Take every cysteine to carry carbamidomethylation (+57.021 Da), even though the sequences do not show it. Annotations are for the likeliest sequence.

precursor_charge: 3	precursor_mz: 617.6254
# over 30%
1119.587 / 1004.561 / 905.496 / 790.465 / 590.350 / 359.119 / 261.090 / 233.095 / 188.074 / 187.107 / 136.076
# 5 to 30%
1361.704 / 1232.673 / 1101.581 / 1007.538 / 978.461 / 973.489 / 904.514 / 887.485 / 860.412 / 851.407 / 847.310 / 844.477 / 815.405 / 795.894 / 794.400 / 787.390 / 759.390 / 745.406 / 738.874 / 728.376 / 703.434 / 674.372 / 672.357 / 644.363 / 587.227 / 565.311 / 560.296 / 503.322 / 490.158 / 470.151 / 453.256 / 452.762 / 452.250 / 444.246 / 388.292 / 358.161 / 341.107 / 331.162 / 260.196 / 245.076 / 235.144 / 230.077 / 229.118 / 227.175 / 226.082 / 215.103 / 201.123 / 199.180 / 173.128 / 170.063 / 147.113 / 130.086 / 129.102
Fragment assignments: 129.102 -> y1-H2O+; 130.086 -> y1-NH3+; 147.113 -> y1+; 173.128 -> int(SL-CO); 187.107 -> int(DV-CO); 201.123 -> int(SL); 215.103 -> int(DV); 229.118 -> int(LD); 230.077 -> int(ND); 233.095 -> a2+; 245.076 -> int(DE); 260.196 -> y2+; 261.090 -> b2+; 331.162 -> int(SDK); 341.107 -> int(END-H2O); 358.161 -> int(DEL); 359.119 -> int(END); 388.292 -> y3+; 444.246 -> y8-H2O++; 490.158 -> b4+; 503.322 -> y4+; 560.296 -> y10++; 590.350 -> y5+; 672.357 -> y12-H2O++; 703.434 -> y6+; 738.874 -> y13++; 787.390 -> y14-NH3++; 790.465 -> y7+; 795.894 -> y14++; 847.310 -> b7+; 851.407 -> y15-H2O++; 860.412 -> y15++; 887.485 -> y8-H2O+; 905.496 -> y8+; 1004.561 -> y9+; 1101.581 -> y10-H2O+; 1119.587 -> y10+; 1232.673 -> y11+; 1361.704 -> y12+
Peptide: MENDELDVDSLSDKLK (confidence 0.99)
Modifications: none
Molecular formula: C76H127N19O32S
Calculated mass: 1849.8615 Da
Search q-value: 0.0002
Source protein: Exodeoxyribonuclease VII small subunit (xseB, D8DVK2)
Taxon: Segatella baroniae
Neutral mass: 1849.854 Da
Order taken from the database: none
Looks chimeric with: ETGEEETVYSYGGYLR, 3+, precursor 618.28. Ions: 565.311 -> y5+; 728.376 -> y6+; 815.405 -> y7+; 978.461 -> y8+

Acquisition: The sample was prepared from Segatella baroniae B14. Protein extraction, SDS-PAGE, in-gel tryptic digest, STAGE tips; nano-LC (C18, 110 min gradient) on Q Exactive HF-X, label-free quantification with MaxQuant. The sample: strain: B14; material: cells; medium: M2-B. Peptides were produced with trypsin as the protease. Fragmented by HCD.